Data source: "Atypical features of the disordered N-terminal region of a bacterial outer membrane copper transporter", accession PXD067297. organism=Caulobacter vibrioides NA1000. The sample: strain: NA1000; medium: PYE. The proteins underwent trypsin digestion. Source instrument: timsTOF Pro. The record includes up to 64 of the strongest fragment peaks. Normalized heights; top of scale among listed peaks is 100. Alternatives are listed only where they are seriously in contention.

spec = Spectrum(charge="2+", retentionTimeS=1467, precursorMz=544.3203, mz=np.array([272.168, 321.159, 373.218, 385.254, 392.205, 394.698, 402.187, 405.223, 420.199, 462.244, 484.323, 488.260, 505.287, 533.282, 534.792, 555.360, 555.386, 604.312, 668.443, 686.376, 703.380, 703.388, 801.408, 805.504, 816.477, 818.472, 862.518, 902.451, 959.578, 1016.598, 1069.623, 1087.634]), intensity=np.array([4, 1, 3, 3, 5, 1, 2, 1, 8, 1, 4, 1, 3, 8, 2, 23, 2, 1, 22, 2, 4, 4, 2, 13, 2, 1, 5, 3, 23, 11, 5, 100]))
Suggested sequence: AGPGHIAVIPR (99%)
Molecular formula: C49H82N16O12 | Calculated mass: 1086.6298 Da | Matched intensity: 89% | Protein: Homogentisate 1,2-dioxygenase (hmgA, B8H072) | Taxon: Caulobacter vibrioides | Neutral mass: 1086.626 Da
Fragment ions: {"272.168": "y2", "385.254": "y3", "392.205": "a5", "402.187": "b5-H2O", "405.223": "PGHI internal", "420.199": "b5", "484.323": "y4", "505.287": "a6", "533.282": "b6", "555.360": "y5", "604.312": "b7", "668.443": "y6", "703.388": "b8", "805.504": "y7", "816.477": "b9", "862.518": "y8", "959.578": "y9", "1016.598": "y10", "1087.634": "precursor"}